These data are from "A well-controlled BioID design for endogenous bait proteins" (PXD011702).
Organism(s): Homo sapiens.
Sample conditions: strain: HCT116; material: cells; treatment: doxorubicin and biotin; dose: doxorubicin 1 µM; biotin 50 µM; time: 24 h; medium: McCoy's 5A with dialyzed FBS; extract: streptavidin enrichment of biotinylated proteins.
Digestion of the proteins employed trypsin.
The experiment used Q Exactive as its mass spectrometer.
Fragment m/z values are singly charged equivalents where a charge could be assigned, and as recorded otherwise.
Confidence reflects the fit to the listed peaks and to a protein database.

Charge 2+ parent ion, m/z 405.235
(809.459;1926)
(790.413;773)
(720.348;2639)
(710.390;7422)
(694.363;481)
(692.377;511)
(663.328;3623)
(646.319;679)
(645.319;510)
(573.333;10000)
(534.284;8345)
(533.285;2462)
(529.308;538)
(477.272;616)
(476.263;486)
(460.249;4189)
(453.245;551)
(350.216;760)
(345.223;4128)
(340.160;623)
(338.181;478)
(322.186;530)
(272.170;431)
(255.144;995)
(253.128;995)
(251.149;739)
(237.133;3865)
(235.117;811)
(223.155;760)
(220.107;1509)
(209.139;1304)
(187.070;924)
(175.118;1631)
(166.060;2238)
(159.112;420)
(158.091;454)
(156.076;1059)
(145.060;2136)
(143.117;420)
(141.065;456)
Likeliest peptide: VHLSTPR
Conf.: very strong, 99%
Modified residues: none
Theoretical neutral mass: 808.4555 Da
Protein's organism: Homo sapiens
Measured neutral mass: 808.455 Da
Cleavage: one end was not made by the enzyme
Annotation: {"158.091": "y1-NH3", "175.118": "y1", "209.139": "a2", "223.155": "int HL-CO", "237.133": "b2", "251.149": "int HL", "255.144": "y2-NH3", "272.170": "y2", "338.181": "int HLS", "350.216": "b3", "460.249": "y4", "573.333": "y5", "692.377": "y6-H2O", "710.390": "y6", "809.459": "p"}